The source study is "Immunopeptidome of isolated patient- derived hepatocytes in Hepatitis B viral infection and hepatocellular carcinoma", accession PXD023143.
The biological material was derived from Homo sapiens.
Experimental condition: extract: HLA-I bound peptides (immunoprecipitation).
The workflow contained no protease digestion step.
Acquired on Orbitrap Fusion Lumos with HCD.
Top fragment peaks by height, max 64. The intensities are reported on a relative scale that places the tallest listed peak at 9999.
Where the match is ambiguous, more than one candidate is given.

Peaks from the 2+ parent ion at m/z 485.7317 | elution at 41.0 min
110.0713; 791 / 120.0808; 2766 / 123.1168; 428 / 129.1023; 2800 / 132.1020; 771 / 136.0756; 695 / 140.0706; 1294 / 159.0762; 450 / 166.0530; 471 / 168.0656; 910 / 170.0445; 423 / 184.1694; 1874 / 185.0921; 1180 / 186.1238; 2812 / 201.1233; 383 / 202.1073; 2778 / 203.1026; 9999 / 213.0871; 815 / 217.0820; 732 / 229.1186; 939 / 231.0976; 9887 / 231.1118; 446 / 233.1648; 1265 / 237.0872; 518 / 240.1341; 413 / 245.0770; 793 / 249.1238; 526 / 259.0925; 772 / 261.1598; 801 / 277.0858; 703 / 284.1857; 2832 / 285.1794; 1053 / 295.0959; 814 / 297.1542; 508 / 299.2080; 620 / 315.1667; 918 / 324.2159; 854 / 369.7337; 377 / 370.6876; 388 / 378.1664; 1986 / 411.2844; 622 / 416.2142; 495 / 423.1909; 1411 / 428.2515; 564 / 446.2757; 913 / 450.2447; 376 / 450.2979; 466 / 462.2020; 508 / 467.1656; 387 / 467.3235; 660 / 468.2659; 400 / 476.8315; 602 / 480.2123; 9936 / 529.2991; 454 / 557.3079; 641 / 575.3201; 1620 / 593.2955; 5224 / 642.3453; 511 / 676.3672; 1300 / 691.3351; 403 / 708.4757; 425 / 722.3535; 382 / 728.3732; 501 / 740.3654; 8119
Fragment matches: y1 +M(ox) = 166.0530, y2 +E = 295.0959, y3 +K = 423.1909, y4 +G = 480.2123, y5 +L = 593.2955, y5²⁺ = 297.1542, y6 +F = 740.3654, y6²⁺ = 370.6876, b2 +TE = 231.0976, b3 +F = 378.1664, b6 +LGK = 676.3672, y2-H2O = 277.0858, y4-CH4SO = 416.2142, y4-H2O = 462.2020, y5-CH4SO = 529.2991, y6-H2O = 722.3535, b2-H2O = 213.0871, a2 = 203.1026, internal-GK = 186.1238, internal-FL-CO = 233.1648, internal-FL = 261.1598, internal-LGK = 299.2080, internal-GKE = 315.1667, internal-LGKE = 428.2515, internal-FLGK = 446.2757, imm. F = 120.0808
Putative peptide: TEFLGKEM(ox) (confidence 99%)
Precursor mass error: +1.1 ppm
Matched intensity: 66%
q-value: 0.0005
Protein match: Calcipressin-1 (RCAN1, P53805)
Position in protein: 129-136
Taxon: Homo sapiens
Measured neutral mass: 969.449 Da
Residues whose order the peaks leave open: T1-E2